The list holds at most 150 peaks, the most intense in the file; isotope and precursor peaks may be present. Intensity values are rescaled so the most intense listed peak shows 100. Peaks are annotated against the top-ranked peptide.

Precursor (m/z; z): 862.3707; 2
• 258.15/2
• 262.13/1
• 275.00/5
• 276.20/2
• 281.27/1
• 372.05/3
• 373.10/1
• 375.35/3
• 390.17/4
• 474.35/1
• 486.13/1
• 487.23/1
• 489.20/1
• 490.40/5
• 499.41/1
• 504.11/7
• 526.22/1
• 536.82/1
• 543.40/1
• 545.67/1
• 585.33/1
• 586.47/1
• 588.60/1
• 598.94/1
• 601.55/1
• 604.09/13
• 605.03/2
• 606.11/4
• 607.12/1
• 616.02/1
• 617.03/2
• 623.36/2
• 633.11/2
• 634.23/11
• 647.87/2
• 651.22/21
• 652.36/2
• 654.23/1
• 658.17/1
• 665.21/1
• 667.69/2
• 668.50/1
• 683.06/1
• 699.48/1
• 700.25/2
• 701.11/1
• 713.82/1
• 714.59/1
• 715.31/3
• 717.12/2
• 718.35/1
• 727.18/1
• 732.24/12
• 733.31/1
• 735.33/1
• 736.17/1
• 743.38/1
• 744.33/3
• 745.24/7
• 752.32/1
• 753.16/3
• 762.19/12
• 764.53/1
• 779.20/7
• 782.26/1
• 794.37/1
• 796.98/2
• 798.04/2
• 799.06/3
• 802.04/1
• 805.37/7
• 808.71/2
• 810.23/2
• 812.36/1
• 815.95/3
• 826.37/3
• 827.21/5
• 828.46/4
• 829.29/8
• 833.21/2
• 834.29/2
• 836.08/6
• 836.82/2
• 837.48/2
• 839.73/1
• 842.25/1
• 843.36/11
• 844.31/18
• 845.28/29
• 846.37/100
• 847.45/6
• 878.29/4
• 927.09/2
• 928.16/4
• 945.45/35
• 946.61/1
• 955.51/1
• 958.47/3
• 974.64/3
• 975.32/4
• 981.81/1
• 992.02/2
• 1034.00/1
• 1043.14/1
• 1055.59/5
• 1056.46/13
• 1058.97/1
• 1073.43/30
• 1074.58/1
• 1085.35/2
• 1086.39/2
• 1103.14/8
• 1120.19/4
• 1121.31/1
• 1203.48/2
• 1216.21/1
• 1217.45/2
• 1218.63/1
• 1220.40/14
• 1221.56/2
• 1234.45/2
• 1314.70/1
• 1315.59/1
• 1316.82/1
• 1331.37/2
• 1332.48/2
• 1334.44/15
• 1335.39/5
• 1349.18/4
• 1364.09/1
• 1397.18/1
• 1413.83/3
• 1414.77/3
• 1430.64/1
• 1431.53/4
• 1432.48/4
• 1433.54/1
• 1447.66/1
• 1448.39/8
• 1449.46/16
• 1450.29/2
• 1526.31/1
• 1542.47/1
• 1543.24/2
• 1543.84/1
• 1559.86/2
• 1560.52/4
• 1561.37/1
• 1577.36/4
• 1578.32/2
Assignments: 604.09 -> y_5; 732.24 -> y_6; 846.37 -> y_7; 945.45 -> y_8; 1073.43 -> y_9; 1220.40 -> y_10; 1334.44 -> y_11; 1449.46 -> y_12; 805.37 -> y_13^2; 275.00 -> b_2; 390.17 -> b_3; 504.11 -> b_4; 651.22 -> b_5; 779.20 -> b_6; 878.29 -> b_7; 1120.19 -> b_9; 1448.39 -> b_12; 1577.36 -> b_13; 715.31 -> y_6-NH3; 829.29 -> y_7-NH3; 1056.46 -> y_9-NH3; 1203.48 -> y_10-NH3; 372.05 -> b_3-H2O; 633.11 -> b_5-H2O; 634.23 -> b_5-NH3; 762.19 -> b_6-NH3; 975.32 -> b_8-NH3; 1103.14 -> b_9-NH3; 1217.45 -> b_10-NH3; 1560.52 -> b_13-NH3; 373.10 -> b_3-H2O M+1; 605.03 -> y_5 M+1; 652.36 -> b_5 M+1; 733.31 -> y_6 M+1; 847.45 -> y_7 M+1; 946.61 -> y_8 M+1; 1074.58 -> y_9 M+1; 1121.31 -> b_9 M+1; 1218.63 -> b_10-NH3 M+1; 1221.56 -> y_10 M+1; 1335.39 -> y_11 M+1; 1450.29 -> y_12 M+1; 1561.37 -> b_13-NH3 M+1; 1578.32 -> b_13 M+1
Top hit: NC[+57.0215]DNFQVNQNDVEK
Estimated confidence: firm
Modifications: carbamidomethylation on C2
Formula: C69H106N22O28S
Precursor mass error: +0.0 ppm
Intensity explained: 61%
Order not shown by the fragments: N10-V12

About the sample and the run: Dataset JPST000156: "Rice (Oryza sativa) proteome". Species sampled: Oryza sativa. Conditions of this sample: material: undifferentiated cultured cells; extract: tryptic digest; fraction: SCX fraction 1. Digestion protease: trypsin. Data were collected on LTQ Orbitrap. Fragments were measured at unit resolution, so match them within 0.5 m/z.